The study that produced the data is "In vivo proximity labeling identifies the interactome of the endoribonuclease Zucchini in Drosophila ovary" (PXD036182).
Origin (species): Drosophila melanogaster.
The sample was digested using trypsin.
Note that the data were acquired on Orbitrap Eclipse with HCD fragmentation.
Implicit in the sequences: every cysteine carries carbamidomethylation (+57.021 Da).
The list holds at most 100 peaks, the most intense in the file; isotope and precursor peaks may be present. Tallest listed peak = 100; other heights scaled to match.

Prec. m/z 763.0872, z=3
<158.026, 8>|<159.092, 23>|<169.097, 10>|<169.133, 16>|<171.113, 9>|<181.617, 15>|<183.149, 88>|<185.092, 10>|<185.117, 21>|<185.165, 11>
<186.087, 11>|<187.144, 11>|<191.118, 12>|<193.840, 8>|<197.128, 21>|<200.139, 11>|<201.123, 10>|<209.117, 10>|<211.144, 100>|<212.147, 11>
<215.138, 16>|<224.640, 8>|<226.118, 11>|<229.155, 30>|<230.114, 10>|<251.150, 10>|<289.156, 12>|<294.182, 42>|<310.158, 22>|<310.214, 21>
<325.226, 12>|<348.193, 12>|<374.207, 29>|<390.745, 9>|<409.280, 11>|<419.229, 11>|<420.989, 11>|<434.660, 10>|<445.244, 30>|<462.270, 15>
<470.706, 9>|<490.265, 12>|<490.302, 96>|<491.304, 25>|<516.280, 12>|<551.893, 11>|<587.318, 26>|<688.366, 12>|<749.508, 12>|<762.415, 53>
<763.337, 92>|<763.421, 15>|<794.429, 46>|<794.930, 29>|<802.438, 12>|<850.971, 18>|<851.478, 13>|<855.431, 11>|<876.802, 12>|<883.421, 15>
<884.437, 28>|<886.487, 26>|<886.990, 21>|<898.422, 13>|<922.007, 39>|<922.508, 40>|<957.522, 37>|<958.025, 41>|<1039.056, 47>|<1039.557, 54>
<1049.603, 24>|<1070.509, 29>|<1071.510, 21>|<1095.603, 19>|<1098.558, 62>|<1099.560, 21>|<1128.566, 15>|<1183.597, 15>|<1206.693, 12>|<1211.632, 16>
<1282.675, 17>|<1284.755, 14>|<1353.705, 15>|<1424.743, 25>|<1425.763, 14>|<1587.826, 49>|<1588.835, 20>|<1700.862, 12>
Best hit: PLYAAALPPRSFVAEVDPVFK
Probability: 99%
Modifications: none | Molecular formula: C110H167N25O28 | Intensity explained: 47% | Cleavages seen: 10 of 20 | Species: Drosophila melanogaster | Measured neutral mass: 2286.240 Da | Order taken from the database: P8-D17, F20-K21
Matched peaks: 294.182 y_2; 197.128 y_3++; 490.302 y_4; 794.429 y_14++; 850.971 y_15++; 886.487 y_16++; 922.007 y_17++; 957.522 y_18++; 1039.056 y_19++; 1095.603 y_20++; 211.144 b_2; 374.207 b_3; 445.244 b_4; 516.280 b_5; 587.318 b_6; 688.366 y_12-H2O++; 183.149 a_2; 171.113 VA internal; 348.193 LYA internal; 419.229 LYAA internal; 212.147 b_2 isotope; 491.304 y_4 isotope; 794.930 y_14++ isotope; 851.478 y_15++ isotope; 886.990 y_16++ isotope; 922.508 y_17++ isotope; 958.025 y_18++ isotope; 1039.557 y_19++ isotope